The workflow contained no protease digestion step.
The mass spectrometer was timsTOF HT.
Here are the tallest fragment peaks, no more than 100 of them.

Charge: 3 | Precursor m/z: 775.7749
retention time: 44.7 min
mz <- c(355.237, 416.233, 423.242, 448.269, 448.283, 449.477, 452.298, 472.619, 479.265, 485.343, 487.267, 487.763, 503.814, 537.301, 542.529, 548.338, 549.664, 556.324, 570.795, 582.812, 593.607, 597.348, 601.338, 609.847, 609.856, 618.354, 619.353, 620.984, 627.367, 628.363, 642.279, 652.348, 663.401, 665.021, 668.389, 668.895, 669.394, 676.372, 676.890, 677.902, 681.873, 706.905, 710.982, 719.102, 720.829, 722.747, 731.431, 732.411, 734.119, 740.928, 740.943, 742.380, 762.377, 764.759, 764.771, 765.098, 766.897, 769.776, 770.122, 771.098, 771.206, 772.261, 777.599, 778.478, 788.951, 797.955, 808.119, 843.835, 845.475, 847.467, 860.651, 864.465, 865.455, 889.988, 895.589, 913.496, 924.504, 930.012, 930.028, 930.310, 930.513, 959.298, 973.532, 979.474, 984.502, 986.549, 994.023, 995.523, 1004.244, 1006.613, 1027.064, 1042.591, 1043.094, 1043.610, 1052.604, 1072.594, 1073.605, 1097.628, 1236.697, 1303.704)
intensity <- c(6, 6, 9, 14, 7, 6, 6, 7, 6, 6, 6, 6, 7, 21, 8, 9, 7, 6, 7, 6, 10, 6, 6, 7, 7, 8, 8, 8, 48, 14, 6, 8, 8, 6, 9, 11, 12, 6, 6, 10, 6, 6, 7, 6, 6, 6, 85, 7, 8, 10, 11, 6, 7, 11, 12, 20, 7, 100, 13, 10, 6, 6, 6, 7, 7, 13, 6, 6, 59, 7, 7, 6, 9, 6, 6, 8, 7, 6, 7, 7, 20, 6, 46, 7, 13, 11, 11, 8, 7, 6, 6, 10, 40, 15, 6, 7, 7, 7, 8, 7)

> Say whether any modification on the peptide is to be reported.
No.

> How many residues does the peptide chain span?
20 residues in total.

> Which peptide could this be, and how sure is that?
QILIKWLQTEVQNPSVTSKI
Estimated confidence: 99%
Close rivals: none

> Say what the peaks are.
448.283,y4
731.431,y7
845.475,y8
423.242,y8 2+
973.532,y9
487.267,y9 2+
1072.594,y10
865.455,y15 2+
1042.591,y18 2+
355.237,b3
895.589,b7
627.367,b10 2+
676.890,b11 2+
740.928,b12 2+
797.955,b13 2+
889.988,b15 2+
1097.628,b19 2+
1006.613,b8-NH3
503.814,b8-NH3 2+
1236.697,b10-NH3
618.354,b10-H2O 2+
668.389,b11-NH3 2+
732.411,b12-NH3 2+
788.951,b13-H2O 2+
930.513,b16-H2O 2+
769.776,precursor-H2O 3+
556.324,int. KWLQ
668.895,b11-NH3 2+ isotope
669.394,b11-NH3 2+ 2nd isotope
1073.605,y10 isotope

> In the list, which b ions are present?
b3, b7, b10, b11, b12, b13, b15 and b19.

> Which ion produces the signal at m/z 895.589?
The identity of the m/z 895.589 peak is b7: the first 7 residues (QILIKWL), charge 1+.

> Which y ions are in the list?
y4, y7, y8, y9, y10, y15 and y18.